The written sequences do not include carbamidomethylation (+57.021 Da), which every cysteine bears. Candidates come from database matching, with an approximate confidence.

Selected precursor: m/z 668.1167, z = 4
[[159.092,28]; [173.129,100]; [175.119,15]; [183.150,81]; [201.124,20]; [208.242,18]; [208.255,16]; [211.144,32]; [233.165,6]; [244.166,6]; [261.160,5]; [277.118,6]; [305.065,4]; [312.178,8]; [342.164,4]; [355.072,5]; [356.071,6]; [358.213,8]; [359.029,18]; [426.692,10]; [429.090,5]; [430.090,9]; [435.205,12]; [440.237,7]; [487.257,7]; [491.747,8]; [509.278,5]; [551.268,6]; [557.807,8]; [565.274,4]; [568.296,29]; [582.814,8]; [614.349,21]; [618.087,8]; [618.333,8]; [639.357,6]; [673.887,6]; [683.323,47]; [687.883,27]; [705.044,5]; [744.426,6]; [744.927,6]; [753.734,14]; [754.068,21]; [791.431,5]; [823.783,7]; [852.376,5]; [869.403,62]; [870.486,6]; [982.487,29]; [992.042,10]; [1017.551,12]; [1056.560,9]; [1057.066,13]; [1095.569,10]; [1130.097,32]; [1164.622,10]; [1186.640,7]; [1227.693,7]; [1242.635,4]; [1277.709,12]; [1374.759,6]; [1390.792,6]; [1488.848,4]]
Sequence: SLPIFEVQRPFLFLLWDQQHR
Conf.: secure
Chemical formula: C128H189N33O30
Monoisotopic mass: 2668.4278 Da
Precursor mass error: +3.7 ppm
Share of listed intensity explained: 73%
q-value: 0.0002
From protein: Plasma protease C1 inhibitor (Serping1, P97290)
Taxon: Mus musculus
Precursor neutral mass: 2668.438 Da
Residues whose order the peaks leave open: S1-L2, V7-L12
Peak annotations:
m/z 159.092: imm W
m/z 173.129: a2
m/z 175.119: y1
m/z 183.150: internal-LP-CO
m/z 201.124: b2
m/z 211.144: internal-LP
m/z 233.165: internal-IF-CO
m/z 261.160: internal-IF
m/z 277.118: internal-FE
m/z 312.178: y2
m/z 342.164: y5++
m/z 358.213: internal-PIF
m/z 426.692: y6-NH3++
m/z 435.205: y6++
m/z 440.237: y3
m/z 487.257: internal-PIFE
m/z 491.747: y7++
m/z 551.268: y4-NH3
m/z 568.296: y4
m/z 618.087: y19++++
m/z 618.333: y19++++ 13C
m/z 683.323: y5
m/z 753.734: y17+++
m/z 754.068: y17+++ 13C
m/z 791.431: y18+++
m/z 823.783: y19+++
m/z 852.376: y6-NH3
m/z 869.403: y6
m/z 982.487: y7
m/z 992.042: y15++
m/z 1056.560: y16++
m/z 1057.066: y16++ 13C
m/z 1095.569: y8
m/z 1130.097: y17++
m/z 1186.640: y18++
m/z 1242.635: y9

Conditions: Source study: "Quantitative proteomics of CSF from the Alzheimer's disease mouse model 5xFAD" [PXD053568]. The sample was obtained from Mus musculus. Recorded for this sample: material: cerebrospinal fluid. Proteolysis: trypsin. Fragmentation by HCD; spectra measured on Q Exactive HF.